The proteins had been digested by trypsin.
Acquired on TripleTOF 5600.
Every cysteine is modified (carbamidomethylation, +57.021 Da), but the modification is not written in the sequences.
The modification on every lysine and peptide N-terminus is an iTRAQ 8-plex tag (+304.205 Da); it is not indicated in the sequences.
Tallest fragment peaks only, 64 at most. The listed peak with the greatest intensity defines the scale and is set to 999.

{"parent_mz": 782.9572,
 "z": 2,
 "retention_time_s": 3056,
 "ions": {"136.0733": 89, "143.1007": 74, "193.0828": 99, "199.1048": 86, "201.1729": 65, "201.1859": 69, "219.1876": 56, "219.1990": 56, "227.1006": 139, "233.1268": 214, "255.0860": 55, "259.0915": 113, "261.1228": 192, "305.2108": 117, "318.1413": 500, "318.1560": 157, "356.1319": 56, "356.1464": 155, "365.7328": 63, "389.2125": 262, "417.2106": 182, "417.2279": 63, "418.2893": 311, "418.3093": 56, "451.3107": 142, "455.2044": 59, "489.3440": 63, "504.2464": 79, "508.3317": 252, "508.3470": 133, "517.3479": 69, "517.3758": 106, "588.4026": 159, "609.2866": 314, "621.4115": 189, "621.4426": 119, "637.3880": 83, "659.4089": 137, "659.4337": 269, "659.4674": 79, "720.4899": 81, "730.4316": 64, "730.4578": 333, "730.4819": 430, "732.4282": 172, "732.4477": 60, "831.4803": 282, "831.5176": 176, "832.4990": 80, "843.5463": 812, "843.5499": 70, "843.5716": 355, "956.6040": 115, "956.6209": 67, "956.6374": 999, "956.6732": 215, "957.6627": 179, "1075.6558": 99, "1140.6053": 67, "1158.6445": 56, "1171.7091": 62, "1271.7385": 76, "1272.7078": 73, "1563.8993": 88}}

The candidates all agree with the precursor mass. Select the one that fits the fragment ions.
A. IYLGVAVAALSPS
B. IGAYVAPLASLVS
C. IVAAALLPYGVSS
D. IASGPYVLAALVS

Option C, IVAAALLPYGVSS. b and y ions matched: 1 for A, 1 for B, 8 for C and 2 for D.

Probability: 99%
Peak assignments:
| m/z | ion |
|---|---|
| 956.64 | b7 |
| 318.14 | int. PYG |
| 730.48 | b5 |
| 609.29 | y6 |
| 418.29 | b1 |
| 659.43 | b4 |
| 417.21 | int. PYGV |
| 588.40 | b3 |
| 305.21 | tag ion |
| 193.08 | y2 |
| 136.07 | immonium Y |
| 504.25 | int. PYGVS |
| 843.55 | b6 |